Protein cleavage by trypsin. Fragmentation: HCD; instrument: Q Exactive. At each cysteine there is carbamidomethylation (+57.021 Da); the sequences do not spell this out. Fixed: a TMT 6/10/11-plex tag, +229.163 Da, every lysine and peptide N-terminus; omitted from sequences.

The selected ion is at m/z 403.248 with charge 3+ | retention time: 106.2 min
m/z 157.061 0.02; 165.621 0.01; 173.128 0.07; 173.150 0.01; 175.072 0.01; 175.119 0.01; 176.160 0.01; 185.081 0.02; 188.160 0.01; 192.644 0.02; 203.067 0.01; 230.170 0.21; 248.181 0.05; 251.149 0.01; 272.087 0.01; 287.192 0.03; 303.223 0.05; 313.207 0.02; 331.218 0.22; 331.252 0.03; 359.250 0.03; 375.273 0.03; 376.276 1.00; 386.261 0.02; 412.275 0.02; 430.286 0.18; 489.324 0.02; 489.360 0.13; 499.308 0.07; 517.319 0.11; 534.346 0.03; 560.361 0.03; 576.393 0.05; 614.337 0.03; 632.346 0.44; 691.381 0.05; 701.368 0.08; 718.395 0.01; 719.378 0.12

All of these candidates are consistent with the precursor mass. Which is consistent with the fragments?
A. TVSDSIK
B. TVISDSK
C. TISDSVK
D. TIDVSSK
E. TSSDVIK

A
The counts of b and y ions that match are 8 for A, 3 for B, 2 for C, 2 for D and 4 for E.

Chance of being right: 0.99
Peak labels: 175.072 (int SD-CO) | 203.067 (int SD) | 230.170 (tag ion) | 303.223 (a1) | 331.218 (b1) | 359.250 (y1-NH3) | 376.276 (y1) | 412.275 (b2-H2O) | 430.286 (b2) | 489.324 (a3) | 489.360 (y2) | 499.308 (b3-H2O) | 517.319 (b3) | 576.393 (y3) | 614.337 (b4-H2O) | 632.346 (b4) | 691.381 (a5) | 701.368 (b5-H2O) | 719.378 (b5)